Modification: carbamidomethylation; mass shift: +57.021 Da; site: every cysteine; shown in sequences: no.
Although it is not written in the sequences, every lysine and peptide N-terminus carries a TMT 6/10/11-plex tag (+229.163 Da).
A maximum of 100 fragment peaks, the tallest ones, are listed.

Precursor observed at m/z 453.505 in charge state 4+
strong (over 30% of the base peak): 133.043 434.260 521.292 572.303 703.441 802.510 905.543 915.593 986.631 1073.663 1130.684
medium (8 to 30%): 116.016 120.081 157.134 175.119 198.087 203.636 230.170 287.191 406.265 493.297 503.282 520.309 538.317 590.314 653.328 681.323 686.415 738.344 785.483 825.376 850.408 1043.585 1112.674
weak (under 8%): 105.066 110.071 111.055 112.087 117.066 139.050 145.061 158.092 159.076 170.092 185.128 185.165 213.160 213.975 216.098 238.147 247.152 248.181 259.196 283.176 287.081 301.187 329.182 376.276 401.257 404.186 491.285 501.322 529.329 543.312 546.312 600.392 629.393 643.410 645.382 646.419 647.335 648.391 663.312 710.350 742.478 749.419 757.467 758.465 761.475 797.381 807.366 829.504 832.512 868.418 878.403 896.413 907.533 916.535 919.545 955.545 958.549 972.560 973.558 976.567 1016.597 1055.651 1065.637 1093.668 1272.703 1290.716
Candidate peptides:
1) GFSCGSAIVGGGKR (confidence 99%)
Bonds covered: 11 of 13; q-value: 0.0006; From protein: Keratin, type II cytoskeletal 4 (KRT4, P19013)
Marked peaks: y1 = 175.12 | y4 = 646.42 | y5 = 703.44 | y6 = 802.51 | y7 = 915.59 | y8 = 986.63 | y9 = 1073.66 | y10 = 1130.68 | y11 = 1290.72 | b1 = 287.19 | b2 = 434.26 | b3 = 521.29 | b4 = 681.32 | b5 = 738.34 | b6 = 825.38 | b7 = 896.41 | y1-NH3 = 158.09 | y4-NH3 = 629.39 | y5-NH3 = 686.42 | y6-NH3 = 785.48 | y9-H2O = 1055.65 | y10-H2O = 1112.67 | y11-H2O = 1272.70 | b3-H2O = 503.28 | b4-H2O = 663.31 | b6-H2O = 807.37 | b7-H2O = 878.40 | a1 = 259.20 | a2 = 406.27 | a3 = 493.30 | a4 = 653.33 | a5 = 710.35 | a6 = 797.38 | a7 = 868.42 | int. GS-CO = 117.07 | int. GS = 145.06 | int. AI-CO = 157.13 | int. SA = 159.08 | int. AI = 185.13 | int. IV-CO = 185.17 | int. GSA-H2O = 198.09 | int. IV = 213.16 | int. GSA = 216.10 | int. GSAI = 329.18 | int. GGGK = 529.33 | imm. R-NH3 = 112.09 | imm. F = 120.08 | imm. C(cam) = 133.04 | tag ion = 230.17

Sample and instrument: Sampled organism(s): Homo sapiens. Sample conditions: material: esophageal biopsy; multiplexed: Barrett's esophagus, paired adjacent normal and non-Barrett's control biopsies. Protease used: trypsin. Data acquired on Q Exactive HF-X. Multiply charged fragments may be listed at their singly charged m/z, since the data were charge-deconvoluted.